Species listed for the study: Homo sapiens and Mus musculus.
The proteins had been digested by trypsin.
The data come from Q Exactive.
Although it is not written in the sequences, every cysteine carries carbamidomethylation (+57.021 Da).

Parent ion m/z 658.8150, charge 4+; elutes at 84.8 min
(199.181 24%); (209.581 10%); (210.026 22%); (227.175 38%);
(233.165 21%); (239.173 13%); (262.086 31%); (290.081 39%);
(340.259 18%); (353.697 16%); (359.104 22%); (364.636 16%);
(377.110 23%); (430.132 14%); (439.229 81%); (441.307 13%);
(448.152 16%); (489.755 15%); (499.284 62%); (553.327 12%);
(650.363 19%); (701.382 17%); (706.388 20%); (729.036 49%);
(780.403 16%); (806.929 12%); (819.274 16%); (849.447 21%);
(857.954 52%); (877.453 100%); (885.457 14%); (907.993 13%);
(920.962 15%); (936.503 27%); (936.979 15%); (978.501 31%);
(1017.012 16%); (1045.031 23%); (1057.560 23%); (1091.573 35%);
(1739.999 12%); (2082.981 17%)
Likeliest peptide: CESAPGCGVWQRPVIDNPNYKGK
Certainty: 0.90
Lower-ranked matches: none found
Modified residues: only the fixed ones; Error: -0.5 ppm; Share of listed intensity explained: 28%; Bonds covered: 6 of 22; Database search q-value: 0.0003; Protein: Calnexin (CANX, P27824); Position in protein: 360-382; Taxon: Homo sapiens; Residues whose order the peaks leave open: C1-E2, P5-G8, W10-N17, P18-K23
Fragment ions: {"706.388": "y6", "353.697": "y6++", "857.954": "y14++", "729.036": "y19+++", "290.081": "b2", "377.110": "b3", "448.152": "b4", "819.274": "b8", "849.447": "y14-NH3++", "359.104": "b3-H2O", "262.086": "a2"}